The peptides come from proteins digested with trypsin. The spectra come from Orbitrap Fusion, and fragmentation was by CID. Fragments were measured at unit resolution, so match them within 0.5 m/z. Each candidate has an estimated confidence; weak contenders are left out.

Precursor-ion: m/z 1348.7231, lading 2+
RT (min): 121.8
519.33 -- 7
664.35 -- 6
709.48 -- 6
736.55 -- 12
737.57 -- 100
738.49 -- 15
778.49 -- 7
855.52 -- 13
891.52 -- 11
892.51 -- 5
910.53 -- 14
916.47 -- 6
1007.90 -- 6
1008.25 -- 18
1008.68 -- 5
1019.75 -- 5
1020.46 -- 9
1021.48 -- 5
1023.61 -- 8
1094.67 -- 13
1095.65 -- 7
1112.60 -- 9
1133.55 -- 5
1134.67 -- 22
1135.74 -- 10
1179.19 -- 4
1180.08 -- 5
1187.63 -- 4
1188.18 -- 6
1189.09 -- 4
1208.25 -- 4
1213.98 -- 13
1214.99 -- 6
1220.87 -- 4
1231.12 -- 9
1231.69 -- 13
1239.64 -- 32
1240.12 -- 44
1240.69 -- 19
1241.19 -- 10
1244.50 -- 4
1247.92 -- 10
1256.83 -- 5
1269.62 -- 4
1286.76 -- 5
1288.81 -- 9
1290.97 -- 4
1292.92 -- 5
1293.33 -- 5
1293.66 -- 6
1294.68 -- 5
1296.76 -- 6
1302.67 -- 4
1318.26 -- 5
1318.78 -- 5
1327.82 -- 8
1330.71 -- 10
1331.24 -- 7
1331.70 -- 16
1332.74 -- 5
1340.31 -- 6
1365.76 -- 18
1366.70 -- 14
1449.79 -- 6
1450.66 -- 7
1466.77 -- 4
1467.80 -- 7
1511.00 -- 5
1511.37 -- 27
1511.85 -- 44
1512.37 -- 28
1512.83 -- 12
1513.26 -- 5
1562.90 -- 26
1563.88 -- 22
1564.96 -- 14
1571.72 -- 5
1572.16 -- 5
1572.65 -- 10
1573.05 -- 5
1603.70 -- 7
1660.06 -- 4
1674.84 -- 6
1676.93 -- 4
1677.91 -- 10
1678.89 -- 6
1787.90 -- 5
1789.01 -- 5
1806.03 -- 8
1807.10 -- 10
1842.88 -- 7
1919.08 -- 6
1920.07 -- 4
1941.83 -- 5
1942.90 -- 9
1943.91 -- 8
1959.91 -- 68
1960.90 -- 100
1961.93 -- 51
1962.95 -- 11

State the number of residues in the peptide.
19 residues in total.

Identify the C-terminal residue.
Arginine (R)

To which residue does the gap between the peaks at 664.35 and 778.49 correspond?
That is a gap of 114.14, so it matches asparagine (N) (residue mass 114.04).

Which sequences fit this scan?
[iTRAQ8plex]-K[iTRAQ8plex]PANDITSQLEINFGDLGR 99%

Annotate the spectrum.
mz,ion
664.35,y6+
709.48,a1+
737.57,b1+
738.49,b1+ iso1
778.49,y7+
891.52,y8+
892.51,y8+ iso1
1019.75,b4+
1020.46,y9+
1021.48,y9+ iso1
1133.55,y10+
1134.67,b5+
1135.74,b5+ iso1
1247.92,b6+
1330.71,b7-H2O+ or y12-H2O+
1331.70,b7-NH3+ or y12-NH3+
1449.79,y13+
1562.90,y14+
1676.93,b10+
1677.91,y15+
1678.89,y15+ iso1
1787.90,b11-H2O+
1806.03,b11+
1807.10,b11+ iso1
1919.08,b12+
1920.07,b12+ iso1
1941.83,y18-H2O+
1942.90,y18-NH3+
1943.91,y18-NH3+ iso1
1959.91,y18+
1960.90,y18+ iso1

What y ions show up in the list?
y6, y7, y8, y9, y10, y13, y14, y15 and y18.

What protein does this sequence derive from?
SERPINE1 mRNA-binding protein 1 (Serbp1, Q6AXS5), residues 345 to 363.